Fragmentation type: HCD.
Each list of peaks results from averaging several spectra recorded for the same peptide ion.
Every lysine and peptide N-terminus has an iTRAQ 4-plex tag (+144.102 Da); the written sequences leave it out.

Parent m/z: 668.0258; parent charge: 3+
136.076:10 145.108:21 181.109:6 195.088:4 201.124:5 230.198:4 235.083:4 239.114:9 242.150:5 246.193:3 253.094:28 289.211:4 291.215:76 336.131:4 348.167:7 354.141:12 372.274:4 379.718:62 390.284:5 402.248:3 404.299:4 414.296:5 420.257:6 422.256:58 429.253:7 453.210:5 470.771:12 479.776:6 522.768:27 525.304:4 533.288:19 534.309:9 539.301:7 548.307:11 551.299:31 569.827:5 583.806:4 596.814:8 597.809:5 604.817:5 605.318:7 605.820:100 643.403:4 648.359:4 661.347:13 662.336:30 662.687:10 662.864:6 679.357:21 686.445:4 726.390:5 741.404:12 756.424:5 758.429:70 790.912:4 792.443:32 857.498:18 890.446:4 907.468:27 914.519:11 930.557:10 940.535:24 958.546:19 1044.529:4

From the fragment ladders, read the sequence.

Precursor m/z 668.0258 at 3+ works out to 2001.056 Da neutral mass.

From a start of water plus a proton (19.018), the y ions read from the C-terminal end:
y1 291.215: +272.197 = K(+144.10)
y2 422.256: +131.041 = M
y3 551.299: +129.043 = E
y4 679.357: +128.058 = Q
y5 792.443: +113.086 = L/I
y6 907.468: +115.025 = D
y7 1044.529: +137.061 = H
Last y ion to whole peptide (MH+): 957.53 = an open gap

From the N-terminus, the b series, with one proton (1.007) as its origin:
b2 414.296: +413.289 = a mass that would fit L/I + R, after taking off the terminal +144.10
b? 643.403: +229.107 = a mass that would fit Q + T
b? 758.429: +115.026 = D
b? 857.498: +99.069 = V
b? 958.546: +101.048 = T

Putting the steps together: <413.289><229.107>DVTHDLQEMK. This is not a full sequence. Leu and Ile weigh the same, so both are written L.

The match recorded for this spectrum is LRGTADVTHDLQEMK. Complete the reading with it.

413.289 Da is [iTRAQ4plex]-LR, whose residues add up to 413.287.
229.107 Da is GTA, whose residues add up to 229.106.
Peptide mass: 2001.056 Da (calculated).

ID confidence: 99%
Peak identities: 291.215 -> y1 | 422.256 -> y2 | 551.299 -> y3 | 679.357 -> y4 | 792.443 -> y5 | 907.468 -> y6 | 1044.529 -> y7 | 522.768 -> y7 2+ | 414.296 -> b2 | 643.403 -> b5 | 758.429 -> b6 | 379.718 -> b6 2+ | 857.498 -> b7 | 429.253 -> b7 2+ | 958.546 -> b8 | 479.776 -> b8 2+ | 548.307 -> b9 2+ | 605.820 -> b10 2+ | 726.390 -> b12 2+ | 790.912 -> b13 2+ | 533.288 -> y3-H2O | 661.347 -> y4-H2O | 890.446 -> y6-NH3 | 741.404 -> b6-NH3 | 940.535 -> b8-H2O | 470.771 -> b8-H2O 2+ | 539.301 -> b9-H2O 2+ | 596.814 -> b10-H2O 2+ | 230.198 -> a1 | 930.557 -> a8 | 201.124 -> internal-VT | 239.114 -> internal-TH | 242.150 -> internal-LQ | 253.094 -> internal-HD | 336.131 -> internal-THD-H2O | 354.141 -> internal-THD | 453.210 -> internal-DVTH | 145.108 -> intact tag